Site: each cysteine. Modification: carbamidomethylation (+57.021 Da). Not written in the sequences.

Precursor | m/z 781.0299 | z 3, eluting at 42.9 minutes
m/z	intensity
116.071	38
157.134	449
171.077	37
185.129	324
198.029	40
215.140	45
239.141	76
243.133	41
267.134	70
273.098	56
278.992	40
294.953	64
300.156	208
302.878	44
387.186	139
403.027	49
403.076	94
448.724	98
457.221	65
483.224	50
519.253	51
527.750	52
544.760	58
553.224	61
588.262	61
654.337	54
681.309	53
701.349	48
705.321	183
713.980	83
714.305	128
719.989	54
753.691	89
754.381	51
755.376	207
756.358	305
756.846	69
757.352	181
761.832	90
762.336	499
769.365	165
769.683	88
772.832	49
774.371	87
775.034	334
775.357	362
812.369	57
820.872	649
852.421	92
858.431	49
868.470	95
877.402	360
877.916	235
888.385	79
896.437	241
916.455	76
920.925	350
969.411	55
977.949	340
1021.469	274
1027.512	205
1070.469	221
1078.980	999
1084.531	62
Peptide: ALDSNSLENDDLSAPGREPGHF
Reliability: good, 90%
Modifications: none | Theoretical neutral mass: 2340.0618 Da | Error: +2.6 ppm | Matched intensity: 63% | Bond coverage: 10 of 21 | Taxon: Homo sapiens | Residues the ladder does not order: N9-A14, P15-E18, P19-F22
Peak identities:
a2	157.134
b2	185.129
int(LE-CO)	215.140
int(LE)	243.133
b3	300.156
b4	387.186
y8^2	448.724
y4	457.221
b5-H2O	483.224
b6	588.262
y19^3	681.309
b7	701.349
y14^2	756.358
y21^3	757.352
prec-H2O^3	775.034
prec-NH3^3	775.357
b8-H2O	812.369
y15^2	820.872
y16^2	877.402
y8	896.437
y17^2	920.925
y18^2	977.949
y19^2	1021.469
y20-NH3^2	1070.469
y20^2	1078.980

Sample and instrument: The sample material stems from Homo sapiens. Fragmentation was done with HCD.